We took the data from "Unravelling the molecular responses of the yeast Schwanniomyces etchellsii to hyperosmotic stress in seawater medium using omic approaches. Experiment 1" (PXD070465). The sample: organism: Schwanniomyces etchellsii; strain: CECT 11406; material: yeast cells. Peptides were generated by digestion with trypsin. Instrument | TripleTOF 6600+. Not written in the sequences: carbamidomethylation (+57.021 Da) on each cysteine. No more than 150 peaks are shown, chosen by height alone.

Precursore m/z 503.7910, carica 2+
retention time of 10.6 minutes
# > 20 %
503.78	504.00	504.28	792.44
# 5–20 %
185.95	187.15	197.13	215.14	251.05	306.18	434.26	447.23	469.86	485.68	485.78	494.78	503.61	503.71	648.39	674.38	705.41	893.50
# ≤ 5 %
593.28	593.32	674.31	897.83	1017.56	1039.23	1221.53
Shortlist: {"LTSGLTVTSK": "99%"}
Modified residues: none
Chemical formula: C43H79N11O16
Intensity explained: 38%
Order taken from the database: L5-T6, V7-K10
Ions assigned:
m/z 434.26: y4
m/z 648.39: y6
m/z 705.41: y7
m/z 792.44: y8
m/z 893.50: y9
m/z 215.14: b2
m/z 197.13: b2-H2O
m/z 494.78: precursor-H2O²⁺